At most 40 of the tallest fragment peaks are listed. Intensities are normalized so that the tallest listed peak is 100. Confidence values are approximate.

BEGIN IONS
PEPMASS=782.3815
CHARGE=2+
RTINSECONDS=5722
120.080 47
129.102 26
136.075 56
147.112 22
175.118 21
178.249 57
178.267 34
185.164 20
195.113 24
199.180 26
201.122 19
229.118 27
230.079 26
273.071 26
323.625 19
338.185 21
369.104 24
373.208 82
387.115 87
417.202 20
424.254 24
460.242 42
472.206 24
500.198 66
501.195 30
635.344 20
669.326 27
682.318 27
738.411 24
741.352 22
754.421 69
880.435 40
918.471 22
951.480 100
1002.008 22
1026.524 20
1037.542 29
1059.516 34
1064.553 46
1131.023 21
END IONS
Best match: [Formyl]-EDNLIASGYLSPEK, 90%
Modified residues: formylation on the N-terminus
Formula: C68H106N16O26
Share of listed intensity explained: 49%
Backbone bonds with an ion: 8 of 13
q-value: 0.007
Measured neutral mass: 1562.748 Da
Order not fixed by the main ion series: E1-D2, S7-L10, P12-E13
Fragment assignments:
- y1+, 147.11
- y3+, 373.21
- y4+, 460.24
- y8+, 880.44
- y9+, 951.48
- y10+, 1064.55
- b2+, 273.07
- b3+, 387.12
- b4+, 500.20
- y1-H2O+, 129.10
- b3-H2O+, 369.10
- a4+, 472.21
- internal LS, 201.12
- internal DN, 230.08
- Y immonium, 136.08

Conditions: The sample: organism: Saccharomyces cerevisiae. Enzyme: trypsin. The method of fragmentation was HCD.